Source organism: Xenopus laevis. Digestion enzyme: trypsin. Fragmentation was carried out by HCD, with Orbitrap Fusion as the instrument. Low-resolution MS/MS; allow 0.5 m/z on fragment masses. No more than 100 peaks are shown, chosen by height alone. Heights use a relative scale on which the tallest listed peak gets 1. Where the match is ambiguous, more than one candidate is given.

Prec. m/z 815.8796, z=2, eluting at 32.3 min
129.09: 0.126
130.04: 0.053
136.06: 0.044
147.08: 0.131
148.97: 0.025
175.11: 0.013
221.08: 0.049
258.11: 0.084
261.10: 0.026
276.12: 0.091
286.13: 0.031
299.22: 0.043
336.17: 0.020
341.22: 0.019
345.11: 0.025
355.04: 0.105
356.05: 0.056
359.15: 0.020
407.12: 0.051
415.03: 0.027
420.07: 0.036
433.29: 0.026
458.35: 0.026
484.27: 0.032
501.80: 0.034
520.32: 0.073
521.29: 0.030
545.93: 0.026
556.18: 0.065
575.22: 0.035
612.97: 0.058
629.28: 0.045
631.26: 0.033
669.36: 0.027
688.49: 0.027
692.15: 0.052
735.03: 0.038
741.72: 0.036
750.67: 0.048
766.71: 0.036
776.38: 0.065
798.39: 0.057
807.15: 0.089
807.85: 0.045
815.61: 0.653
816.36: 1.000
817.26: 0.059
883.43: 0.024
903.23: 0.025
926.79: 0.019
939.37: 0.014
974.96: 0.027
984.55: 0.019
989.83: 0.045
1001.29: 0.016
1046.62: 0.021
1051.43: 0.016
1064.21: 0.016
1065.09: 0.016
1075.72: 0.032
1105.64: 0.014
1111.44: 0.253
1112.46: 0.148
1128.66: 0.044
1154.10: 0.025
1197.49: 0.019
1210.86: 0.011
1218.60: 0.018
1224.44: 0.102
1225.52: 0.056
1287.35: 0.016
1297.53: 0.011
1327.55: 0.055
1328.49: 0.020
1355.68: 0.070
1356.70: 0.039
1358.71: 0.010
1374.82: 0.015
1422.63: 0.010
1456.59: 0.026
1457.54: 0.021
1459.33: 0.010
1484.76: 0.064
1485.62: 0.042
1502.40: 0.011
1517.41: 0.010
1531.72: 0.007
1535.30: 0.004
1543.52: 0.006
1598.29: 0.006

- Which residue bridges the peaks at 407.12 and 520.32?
  Spacing 113.20 -> leucine or isoleucine (L/I), residue mass 113.08.

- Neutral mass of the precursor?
  1629.745 Da, the result of (m/z minus 1.00728) times 2.

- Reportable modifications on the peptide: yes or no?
  None to report.

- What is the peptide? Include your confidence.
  {"REQSQFYGDLMEK": "99%"}

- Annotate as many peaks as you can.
  * 129.09 = a1
* 136.06 = imm Y
* 147.08 = y1
* 258.11 = a2
* 276.12 = y2
* 286.13 = b2
* 407.12 = y3
* 484.27 = b4-NH3
* 501.80 = y8^2
* 520.32 = y4
* 521.29 = y4 13C
* 612.97 = b10^2
* 629.28 = b5
* 692.15 = y6
* 776.38 = b6
* 807.15 = p-H2O^2
* 939.37 = b7
* 984.55 = y8-H2O
* 1111.44 = b9
* 1112.46 = b9 13C
* 1224.44 = b10
* 1225.52 = b10 13C
* 1355.68 = b11
* 1356.70 = b11 13C
* 1484.76 = b12
* 1485.62 = b12 13C

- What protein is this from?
  Probable ATP-dependent RNA helicase DDX23 (ddx23.L, A0A1L8HHN6), residues 298 to 310 (other genes whose proteins hold it: 1).

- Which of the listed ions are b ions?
  b2, b5, b6, b7, b9, b10, b11 and b12.

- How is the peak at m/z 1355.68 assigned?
  The ion at m/z 1355.68 is b11, corresponding to the first 11 residues (REQSQFYGDLM), charge 1+.

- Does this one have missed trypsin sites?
  Count: 1. Location: after R1.